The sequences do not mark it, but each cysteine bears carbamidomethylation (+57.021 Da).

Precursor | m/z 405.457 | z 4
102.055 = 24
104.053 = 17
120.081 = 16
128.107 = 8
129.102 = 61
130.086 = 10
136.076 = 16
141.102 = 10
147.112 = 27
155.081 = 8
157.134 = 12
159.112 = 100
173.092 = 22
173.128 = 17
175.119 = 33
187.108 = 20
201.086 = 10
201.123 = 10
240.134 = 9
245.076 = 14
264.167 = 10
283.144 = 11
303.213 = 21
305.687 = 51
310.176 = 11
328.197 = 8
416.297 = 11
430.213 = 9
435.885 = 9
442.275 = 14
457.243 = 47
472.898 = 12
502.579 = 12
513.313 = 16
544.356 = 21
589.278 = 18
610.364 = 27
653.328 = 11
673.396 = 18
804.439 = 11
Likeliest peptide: IAEKDEEMEQIKR (prob. 50%) or LAEKDEEMEQIKR (prob. 50%)
Neutral mass: 1617.799 Da
Matched peaks (top candidate): 102.055: Imm-E, 104.053: Imm-M, 157.134: a2, 175.119: y1, 264.167: y4-NH3 2+, 303.213: y2, 328.197: y5-H2O 2+, 416.297: y3, 435.885: y10 3+, 502.579: y12 3+, 544.356: y4, 589.278: y9 2+, 653.328: y10 2+, 673.396: y5, 804.439: y6

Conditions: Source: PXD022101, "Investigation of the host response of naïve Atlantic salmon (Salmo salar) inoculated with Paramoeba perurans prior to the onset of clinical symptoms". The sample under study is from Salmo salar. Conditions of this sample: material: blood serum. Digestion enzyme: trypsin. For these measurements the instrument was Q Exactive and fragmentation was done by HCD.